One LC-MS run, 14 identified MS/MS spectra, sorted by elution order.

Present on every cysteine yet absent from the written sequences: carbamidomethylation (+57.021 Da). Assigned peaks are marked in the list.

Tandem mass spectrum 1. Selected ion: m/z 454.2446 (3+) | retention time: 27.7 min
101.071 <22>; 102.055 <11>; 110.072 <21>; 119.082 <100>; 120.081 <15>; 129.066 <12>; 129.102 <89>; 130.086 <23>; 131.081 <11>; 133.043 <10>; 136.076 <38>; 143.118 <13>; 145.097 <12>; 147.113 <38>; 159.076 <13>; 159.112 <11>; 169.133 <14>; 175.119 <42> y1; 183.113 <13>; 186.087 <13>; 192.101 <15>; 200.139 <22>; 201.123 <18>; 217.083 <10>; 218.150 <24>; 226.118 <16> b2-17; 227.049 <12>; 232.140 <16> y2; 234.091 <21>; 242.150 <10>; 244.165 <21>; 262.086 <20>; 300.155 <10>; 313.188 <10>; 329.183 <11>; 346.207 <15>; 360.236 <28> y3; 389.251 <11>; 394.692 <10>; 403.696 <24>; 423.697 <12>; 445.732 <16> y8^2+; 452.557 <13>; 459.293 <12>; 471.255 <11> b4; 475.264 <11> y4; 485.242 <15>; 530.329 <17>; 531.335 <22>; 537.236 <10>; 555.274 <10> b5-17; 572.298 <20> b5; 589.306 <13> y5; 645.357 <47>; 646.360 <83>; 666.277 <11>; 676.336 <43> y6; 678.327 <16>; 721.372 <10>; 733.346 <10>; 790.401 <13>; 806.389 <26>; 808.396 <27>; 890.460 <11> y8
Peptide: KNLDTLSNDKGR (prob. 99%)
Mods: none | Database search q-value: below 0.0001 | Observed mass: 1359.712 Da | Order not fixed by the main ion series: K1-D4

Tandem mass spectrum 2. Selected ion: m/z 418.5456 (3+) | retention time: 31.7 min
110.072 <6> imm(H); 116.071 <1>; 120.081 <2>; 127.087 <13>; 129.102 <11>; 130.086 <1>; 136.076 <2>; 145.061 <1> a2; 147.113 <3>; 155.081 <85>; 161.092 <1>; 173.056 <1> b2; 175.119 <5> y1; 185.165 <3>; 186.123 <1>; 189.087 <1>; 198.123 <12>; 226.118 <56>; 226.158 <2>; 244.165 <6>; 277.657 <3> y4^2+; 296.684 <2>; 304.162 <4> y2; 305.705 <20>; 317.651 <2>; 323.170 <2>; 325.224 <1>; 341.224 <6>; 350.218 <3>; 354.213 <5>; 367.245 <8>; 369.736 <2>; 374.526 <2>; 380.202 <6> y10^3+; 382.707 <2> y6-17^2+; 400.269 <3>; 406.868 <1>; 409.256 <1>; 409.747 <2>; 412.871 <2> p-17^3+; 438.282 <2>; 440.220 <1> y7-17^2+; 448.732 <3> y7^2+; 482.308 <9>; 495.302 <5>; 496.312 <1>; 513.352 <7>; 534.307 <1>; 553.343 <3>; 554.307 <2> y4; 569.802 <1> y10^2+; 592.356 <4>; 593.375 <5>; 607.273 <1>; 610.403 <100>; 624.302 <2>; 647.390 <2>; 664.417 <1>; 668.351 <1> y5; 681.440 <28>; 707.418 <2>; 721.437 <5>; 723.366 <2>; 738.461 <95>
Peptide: DGGKDLNHIER (prob. 90%)
Mods: none | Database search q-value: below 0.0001 | Observed mass: 1252.615 Da | Order not fixed by the main ion series: G3-K4, D5-L6, H8-I9

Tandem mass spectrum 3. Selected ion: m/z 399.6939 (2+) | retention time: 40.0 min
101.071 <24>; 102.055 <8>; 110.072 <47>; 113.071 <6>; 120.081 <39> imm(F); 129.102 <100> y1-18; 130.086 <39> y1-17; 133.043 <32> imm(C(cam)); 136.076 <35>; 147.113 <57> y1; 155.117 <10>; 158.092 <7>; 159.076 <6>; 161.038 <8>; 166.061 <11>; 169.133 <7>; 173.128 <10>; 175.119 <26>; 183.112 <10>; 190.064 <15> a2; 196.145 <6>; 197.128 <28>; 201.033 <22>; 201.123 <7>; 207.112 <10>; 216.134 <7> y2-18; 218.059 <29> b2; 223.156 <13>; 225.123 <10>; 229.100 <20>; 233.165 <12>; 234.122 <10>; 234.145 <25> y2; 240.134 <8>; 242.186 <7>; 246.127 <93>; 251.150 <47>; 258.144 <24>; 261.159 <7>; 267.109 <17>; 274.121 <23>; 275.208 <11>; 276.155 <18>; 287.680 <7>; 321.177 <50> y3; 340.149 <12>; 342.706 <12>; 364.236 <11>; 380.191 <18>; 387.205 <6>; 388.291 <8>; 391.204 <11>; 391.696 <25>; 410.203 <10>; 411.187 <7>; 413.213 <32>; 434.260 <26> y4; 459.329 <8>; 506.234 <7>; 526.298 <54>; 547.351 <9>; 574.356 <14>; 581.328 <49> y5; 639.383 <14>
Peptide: GCFISSK (prob. 99%)
Mods: only the fixed ones | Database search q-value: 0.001 | Observed mass: 797.373 Da | Order not fixed by the main ion series: G1-C2

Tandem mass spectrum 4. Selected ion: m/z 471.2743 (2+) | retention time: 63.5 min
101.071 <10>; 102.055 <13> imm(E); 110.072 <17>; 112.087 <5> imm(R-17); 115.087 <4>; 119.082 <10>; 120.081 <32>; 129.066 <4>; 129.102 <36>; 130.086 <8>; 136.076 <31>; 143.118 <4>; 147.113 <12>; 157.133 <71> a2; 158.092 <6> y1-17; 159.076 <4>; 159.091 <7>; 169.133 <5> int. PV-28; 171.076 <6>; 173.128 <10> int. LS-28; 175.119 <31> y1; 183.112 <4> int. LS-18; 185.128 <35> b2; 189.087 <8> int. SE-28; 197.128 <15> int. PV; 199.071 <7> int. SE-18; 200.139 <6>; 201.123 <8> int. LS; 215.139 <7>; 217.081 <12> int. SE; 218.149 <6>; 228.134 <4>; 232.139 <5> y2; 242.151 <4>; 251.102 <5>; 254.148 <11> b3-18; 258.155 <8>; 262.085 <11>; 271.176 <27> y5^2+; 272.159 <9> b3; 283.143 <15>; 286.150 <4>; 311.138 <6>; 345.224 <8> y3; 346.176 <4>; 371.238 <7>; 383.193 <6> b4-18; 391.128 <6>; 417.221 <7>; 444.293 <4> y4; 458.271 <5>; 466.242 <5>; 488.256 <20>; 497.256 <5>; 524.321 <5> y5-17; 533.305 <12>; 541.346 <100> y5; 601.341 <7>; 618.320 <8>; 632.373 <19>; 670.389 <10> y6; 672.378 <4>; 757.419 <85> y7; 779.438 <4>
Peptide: ALSEPVLGR (prob. 99%)
Mods: none | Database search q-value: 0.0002 | Observed mass: 940.534 Da | Order not fixed by the main ion series: A1-L2

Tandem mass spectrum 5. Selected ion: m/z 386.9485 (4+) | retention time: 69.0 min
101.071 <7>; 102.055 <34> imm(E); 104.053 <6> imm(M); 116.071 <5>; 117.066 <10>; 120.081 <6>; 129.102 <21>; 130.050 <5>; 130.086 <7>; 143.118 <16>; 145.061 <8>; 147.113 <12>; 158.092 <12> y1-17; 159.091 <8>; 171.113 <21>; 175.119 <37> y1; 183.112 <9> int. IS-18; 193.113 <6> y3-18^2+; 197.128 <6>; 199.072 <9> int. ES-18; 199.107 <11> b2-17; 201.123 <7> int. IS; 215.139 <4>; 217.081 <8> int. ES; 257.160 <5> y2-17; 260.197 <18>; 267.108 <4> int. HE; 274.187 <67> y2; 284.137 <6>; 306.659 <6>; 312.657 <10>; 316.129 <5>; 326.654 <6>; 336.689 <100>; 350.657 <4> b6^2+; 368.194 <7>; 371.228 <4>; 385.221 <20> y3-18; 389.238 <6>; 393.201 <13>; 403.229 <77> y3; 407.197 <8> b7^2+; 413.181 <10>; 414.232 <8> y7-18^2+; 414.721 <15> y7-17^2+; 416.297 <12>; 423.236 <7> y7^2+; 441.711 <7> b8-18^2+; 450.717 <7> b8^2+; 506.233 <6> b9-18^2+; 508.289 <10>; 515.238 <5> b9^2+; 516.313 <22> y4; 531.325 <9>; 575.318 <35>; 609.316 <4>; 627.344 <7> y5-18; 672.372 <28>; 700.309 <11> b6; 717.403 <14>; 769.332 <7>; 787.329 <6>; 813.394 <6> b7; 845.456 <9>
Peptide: SKHESMISELEVR (prob. 98%)
Mods: none | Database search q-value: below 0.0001 | Observed mass: 1543.765 Da | Order not fixed by the main ion series: S1-M6

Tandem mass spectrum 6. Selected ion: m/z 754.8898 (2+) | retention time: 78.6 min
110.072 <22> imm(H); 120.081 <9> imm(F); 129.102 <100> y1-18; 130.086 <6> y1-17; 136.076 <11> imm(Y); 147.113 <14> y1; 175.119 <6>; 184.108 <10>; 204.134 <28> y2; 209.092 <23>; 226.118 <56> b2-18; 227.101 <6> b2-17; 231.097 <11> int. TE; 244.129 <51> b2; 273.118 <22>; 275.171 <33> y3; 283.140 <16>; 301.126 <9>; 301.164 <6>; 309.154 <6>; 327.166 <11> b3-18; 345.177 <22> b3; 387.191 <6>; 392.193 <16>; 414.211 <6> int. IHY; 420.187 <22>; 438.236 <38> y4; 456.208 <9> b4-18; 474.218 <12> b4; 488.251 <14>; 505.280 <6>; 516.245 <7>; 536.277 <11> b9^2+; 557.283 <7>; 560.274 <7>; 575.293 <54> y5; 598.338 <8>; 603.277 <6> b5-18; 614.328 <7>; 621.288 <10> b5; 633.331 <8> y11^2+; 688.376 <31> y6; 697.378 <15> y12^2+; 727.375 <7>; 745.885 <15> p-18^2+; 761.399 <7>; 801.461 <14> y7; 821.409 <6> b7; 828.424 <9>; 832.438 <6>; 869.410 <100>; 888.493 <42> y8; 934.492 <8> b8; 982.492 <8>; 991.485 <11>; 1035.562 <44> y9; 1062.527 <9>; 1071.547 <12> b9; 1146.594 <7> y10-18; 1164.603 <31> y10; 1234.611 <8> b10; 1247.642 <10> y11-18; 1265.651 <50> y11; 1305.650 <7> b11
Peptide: DKTEFSIIHYAGK (prob. 99%)
Mods: none | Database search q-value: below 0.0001 | Observed mass: 1507.765 Da | Order not fixed by the main ion series: none

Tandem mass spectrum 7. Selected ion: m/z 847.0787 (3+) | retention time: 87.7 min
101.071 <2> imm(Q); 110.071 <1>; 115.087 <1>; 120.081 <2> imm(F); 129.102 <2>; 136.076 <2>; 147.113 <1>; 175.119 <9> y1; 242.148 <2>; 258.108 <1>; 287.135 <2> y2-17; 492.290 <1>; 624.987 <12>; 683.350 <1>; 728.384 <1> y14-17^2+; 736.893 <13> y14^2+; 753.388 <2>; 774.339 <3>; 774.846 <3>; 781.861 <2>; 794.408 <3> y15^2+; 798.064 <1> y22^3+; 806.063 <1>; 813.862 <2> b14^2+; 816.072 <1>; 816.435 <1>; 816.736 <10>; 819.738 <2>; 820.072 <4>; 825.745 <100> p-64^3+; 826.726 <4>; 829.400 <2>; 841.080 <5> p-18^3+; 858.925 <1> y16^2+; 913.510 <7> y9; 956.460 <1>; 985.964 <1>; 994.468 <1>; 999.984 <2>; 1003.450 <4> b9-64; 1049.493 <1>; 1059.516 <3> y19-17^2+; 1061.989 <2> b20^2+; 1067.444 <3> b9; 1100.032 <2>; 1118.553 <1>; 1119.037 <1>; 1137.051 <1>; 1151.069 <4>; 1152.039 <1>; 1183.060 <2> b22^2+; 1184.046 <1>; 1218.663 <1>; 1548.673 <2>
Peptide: M[Oxidation]GSIFDREDQTSSRPGSLAALER (prob. 90%)
Mods: oxidation on M1 | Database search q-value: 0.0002 | Observed mass: 2538.214 Da | Order not fixed by the main ion series: G2-R7, Q10-R14, P15-A20, L21-E22

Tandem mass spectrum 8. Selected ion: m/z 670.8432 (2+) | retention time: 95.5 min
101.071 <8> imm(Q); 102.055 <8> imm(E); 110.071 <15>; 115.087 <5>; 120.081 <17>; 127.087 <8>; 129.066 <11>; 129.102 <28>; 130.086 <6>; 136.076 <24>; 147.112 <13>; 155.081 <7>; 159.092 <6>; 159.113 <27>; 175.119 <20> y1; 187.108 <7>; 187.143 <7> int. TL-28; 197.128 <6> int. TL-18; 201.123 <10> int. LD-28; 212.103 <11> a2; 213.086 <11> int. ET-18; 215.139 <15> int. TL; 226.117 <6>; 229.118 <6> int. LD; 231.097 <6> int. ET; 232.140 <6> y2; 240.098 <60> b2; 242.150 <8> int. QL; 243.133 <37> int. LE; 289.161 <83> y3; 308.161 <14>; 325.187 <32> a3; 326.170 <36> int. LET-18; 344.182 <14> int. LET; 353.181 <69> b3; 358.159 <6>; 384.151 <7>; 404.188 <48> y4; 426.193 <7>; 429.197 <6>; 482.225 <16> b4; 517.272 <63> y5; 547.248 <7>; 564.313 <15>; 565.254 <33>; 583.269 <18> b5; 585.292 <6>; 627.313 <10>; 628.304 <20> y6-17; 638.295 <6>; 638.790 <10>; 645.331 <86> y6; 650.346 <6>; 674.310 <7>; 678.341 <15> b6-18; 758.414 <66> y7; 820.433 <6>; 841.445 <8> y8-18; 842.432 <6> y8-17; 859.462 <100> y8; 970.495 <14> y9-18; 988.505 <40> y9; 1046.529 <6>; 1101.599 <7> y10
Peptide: [Gln->pyro-Glu]-QQLETLQLDGGR (prob. 99%)
Mods: cyclisation to pyroglutamate on the N-terminus | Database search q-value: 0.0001 | Observed mass: 1339.672 Da | Order not fixed by the main ion series: Q1-Q2

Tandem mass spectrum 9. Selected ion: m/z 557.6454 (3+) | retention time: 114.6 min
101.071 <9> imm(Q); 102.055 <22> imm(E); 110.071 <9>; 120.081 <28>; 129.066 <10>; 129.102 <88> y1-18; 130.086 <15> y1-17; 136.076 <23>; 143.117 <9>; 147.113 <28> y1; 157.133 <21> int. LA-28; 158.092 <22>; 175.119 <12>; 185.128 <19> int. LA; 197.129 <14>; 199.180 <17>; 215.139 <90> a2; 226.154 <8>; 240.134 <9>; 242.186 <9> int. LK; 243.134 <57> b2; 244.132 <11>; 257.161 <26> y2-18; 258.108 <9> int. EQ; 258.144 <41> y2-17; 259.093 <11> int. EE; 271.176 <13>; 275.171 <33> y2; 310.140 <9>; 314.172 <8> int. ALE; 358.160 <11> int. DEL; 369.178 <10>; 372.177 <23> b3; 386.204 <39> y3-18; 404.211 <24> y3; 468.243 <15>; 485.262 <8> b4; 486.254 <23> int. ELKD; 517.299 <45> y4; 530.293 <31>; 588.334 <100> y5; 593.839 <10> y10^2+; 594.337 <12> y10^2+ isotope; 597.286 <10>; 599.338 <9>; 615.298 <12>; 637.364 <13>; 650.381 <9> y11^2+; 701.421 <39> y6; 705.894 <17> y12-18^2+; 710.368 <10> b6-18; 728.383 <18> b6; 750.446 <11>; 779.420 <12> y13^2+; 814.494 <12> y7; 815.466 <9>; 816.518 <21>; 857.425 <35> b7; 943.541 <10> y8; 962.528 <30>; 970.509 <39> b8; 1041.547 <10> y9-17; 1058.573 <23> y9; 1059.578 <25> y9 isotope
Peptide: LEELKDELLALEQK (prob. 99%)
Mods: none | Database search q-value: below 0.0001 | Observed mass: 1669.914 Da | Order not fixed by the main ion series: none

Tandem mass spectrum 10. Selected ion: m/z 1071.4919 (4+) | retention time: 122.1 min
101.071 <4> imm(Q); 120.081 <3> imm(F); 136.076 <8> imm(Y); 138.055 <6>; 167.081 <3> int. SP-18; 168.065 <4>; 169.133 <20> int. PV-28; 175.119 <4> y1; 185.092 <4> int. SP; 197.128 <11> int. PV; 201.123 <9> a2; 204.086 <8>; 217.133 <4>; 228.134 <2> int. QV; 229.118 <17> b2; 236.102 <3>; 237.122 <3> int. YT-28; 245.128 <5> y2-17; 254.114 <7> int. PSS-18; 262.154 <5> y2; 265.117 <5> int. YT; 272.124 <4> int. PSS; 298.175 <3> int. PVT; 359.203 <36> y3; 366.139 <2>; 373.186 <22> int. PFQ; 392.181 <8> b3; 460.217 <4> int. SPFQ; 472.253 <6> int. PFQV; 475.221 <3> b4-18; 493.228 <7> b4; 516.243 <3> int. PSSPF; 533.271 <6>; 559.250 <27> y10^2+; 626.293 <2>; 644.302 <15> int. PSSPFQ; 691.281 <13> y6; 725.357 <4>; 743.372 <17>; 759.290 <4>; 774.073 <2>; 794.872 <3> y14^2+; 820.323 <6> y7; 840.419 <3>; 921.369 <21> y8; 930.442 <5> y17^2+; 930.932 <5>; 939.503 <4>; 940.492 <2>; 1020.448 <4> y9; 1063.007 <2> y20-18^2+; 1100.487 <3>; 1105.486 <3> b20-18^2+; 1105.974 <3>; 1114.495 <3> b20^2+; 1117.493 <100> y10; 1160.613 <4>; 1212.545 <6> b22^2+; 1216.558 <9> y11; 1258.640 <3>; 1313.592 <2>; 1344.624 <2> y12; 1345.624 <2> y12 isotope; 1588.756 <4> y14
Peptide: VEYTPYEEGVHSVDVTYDGSPVPSSPFQVPVTEGCDPSR (prob. 90%)
Mods: only the fixed ones | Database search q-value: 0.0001 | Observed mass: 4281.938 Da | Order not fixed by the main ion series: V1-E2, P5-S20, P21-V22, P23-S25, P26-F27, G34-D36

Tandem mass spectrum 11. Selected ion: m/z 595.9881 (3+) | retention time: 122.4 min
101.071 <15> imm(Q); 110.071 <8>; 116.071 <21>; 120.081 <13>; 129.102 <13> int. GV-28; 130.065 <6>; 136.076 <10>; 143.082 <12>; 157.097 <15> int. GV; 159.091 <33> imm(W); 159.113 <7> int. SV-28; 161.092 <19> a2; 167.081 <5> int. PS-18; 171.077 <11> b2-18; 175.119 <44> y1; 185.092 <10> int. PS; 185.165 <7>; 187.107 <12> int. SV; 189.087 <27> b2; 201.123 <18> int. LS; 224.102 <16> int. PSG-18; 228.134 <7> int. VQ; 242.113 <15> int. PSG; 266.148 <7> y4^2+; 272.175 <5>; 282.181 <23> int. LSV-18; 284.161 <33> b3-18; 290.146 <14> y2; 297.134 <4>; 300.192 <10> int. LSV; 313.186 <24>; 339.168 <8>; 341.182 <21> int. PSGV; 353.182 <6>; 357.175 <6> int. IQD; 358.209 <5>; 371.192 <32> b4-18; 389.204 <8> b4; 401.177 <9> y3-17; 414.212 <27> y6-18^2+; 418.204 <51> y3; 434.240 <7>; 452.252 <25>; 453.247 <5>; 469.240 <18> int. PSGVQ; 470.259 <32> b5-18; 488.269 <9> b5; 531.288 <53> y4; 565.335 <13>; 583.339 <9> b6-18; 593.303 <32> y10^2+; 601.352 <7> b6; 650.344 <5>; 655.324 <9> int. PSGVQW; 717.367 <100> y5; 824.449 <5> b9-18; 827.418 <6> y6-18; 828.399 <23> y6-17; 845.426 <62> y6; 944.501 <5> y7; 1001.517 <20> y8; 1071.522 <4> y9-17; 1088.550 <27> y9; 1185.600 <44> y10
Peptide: STLSVIPSGVQWIQDR (prob. 99%)
Mods: none | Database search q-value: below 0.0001 | Observed mass: 1784.942 Da | Order not fixed by the main ion series: S1-T2, L3-S4

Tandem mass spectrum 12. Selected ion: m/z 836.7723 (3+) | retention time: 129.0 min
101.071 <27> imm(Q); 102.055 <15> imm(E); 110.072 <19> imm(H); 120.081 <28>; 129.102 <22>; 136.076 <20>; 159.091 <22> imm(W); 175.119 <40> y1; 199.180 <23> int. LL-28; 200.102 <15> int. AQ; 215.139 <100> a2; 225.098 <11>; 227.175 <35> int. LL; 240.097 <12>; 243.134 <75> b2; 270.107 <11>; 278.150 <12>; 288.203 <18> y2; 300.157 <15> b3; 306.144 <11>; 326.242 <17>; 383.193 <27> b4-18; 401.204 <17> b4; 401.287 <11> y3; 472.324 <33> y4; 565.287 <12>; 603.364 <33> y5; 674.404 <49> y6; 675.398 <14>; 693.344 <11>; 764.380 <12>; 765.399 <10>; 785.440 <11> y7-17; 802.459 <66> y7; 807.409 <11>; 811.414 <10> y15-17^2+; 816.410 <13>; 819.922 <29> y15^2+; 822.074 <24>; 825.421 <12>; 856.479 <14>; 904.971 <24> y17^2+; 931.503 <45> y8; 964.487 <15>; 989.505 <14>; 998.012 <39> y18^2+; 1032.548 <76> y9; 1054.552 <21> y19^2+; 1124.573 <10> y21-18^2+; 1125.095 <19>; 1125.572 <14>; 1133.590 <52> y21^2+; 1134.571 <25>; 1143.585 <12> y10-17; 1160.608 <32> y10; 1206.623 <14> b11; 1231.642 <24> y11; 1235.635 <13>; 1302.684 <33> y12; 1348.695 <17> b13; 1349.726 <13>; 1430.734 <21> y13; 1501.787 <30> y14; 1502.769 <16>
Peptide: LEGTLWGLHAQAAQTEQAMALLR (prob. 99%)
Mods: none | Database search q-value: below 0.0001 | Observed mass: 2507.295 Da | Order not fixed by the main ion series: L1-E2, G7-L8

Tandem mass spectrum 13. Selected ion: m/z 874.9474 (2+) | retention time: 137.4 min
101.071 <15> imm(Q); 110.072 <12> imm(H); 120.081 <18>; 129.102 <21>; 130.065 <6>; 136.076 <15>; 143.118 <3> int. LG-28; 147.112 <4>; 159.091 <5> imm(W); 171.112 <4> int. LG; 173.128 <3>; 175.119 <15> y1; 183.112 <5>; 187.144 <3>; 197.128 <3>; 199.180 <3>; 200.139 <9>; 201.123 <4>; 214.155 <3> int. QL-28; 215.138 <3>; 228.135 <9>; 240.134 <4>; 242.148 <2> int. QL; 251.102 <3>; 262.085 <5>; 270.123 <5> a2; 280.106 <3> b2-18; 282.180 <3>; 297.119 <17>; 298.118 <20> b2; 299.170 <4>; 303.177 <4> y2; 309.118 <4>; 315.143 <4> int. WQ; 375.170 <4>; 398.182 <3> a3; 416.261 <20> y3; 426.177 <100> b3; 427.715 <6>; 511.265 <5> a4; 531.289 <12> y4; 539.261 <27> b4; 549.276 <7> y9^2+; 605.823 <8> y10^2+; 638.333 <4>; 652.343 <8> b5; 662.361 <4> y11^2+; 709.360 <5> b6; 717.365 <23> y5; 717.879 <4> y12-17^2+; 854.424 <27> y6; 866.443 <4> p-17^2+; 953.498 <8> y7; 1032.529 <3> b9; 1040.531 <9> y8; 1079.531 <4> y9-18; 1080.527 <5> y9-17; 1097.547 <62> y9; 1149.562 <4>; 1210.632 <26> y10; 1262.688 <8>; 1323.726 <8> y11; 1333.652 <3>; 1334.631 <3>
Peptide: [Gln->pyro-Glu]-QWQLLGSVHWDLQR (prob. 99%)
Mods: cyclisation to pyroglutamate on the N-terminus | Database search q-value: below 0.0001 | Observed mass: 1747.880 Da | Order not fixed by the main ion series: Q1-W2

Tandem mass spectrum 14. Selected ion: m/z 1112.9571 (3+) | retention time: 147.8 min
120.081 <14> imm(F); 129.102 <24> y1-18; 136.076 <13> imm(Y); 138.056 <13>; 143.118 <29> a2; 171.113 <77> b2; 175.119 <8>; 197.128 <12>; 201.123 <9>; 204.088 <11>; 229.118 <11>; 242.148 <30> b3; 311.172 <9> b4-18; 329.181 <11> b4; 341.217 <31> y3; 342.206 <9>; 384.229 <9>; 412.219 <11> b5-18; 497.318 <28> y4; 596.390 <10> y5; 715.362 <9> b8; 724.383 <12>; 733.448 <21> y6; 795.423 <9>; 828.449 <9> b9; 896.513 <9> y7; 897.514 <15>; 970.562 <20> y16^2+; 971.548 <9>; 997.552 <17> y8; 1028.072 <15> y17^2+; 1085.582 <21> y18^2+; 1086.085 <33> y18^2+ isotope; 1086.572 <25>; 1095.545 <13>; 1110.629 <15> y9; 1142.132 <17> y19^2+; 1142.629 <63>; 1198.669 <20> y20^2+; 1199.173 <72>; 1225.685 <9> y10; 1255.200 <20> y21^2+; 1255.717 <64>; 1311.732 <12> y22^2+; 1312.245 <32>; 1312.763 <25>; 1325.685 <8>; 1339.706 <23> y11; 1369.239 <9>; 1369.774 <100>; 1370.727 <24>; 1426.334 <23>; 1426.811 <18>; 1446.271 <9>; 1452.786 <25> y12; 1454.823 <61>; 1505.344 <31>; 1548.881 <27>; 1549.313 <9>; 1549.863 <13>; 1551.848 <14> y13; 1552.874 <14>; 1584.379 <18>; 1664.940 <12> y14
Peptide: VAASTGIDLLLLDDFKLVINDLTYHVRPPK (prob. 99%)
Mods: none | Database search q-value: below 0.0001 | Observed mass: 3335.849 Da | Order not fixed by the main ion series: V1-A2, T5-D8, F15-K16, P28-K30

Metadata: Sample from Mus musculus. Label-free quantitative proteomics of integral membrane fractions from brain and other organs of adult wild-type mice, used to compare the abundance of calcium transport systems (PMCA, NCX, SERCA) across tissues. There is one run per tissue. Experimental condition: genotype: wild type; material: bladder; extract: integral membrane fraction (carbonate-extracted); time: adult. Digestion: trypsin.